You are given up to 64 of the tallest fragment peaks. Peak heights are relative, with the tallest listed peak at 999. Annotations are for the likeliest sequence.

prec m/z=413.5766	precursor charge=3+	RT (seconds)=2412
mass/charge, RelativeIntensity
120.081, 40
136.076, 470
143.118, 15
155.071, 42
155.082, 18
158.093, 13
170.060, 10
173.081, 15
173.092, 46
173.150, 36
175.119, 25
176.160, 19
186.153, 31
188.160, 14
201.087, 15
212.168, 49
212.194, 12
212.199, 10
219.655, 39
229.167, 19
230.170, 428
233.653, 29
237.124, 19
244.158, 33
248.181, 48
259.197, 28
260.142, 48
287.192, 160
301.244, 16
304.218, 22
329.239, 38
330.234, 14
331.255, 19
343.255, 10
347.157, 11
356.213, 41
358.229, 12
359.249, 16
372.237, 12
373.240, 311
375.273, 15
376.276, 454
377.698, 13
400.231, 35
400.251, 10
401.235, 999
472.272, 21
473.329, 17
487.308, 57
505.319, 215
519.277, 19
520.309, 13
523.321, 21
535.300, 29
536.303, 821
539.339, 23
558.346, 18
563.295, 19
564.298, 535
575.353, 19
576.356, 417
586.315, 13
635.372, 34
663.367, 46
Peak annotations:
136.076	imm(Y)
173.092	int(AE-28)
201.087	int(AE)
230.170	cleaved tag
244.158	y2-18^2
259.197	a1
287.192	b1
359.249	y1-17
373.240	a2
376.276	y1
401.235	b2
487.308	y2-18
505.319	y2
536.303	a3
558.346	y3-18
564.298	b3
576.356	y3
635.372	a4
663.367	b4
Best hit: [+229.1629]-GNYVAEK[+229.1629]
Confidence: 0.99
Theoretical neutral mass: 1237.7072 Da; Explained intensity: 83%; Bond coverage: 6 of 6; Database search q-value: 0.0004; Observed mass: 1237.708 Da; Order taken from the database: none

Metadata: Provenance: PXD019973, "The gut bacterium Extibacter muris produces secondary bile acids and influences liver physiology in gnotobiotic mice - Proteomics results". Sample source (organism): Mus musculus. Conditions of this sample: material: liver. Digestion was done with trypsin. Recorded on Q Exactive HF.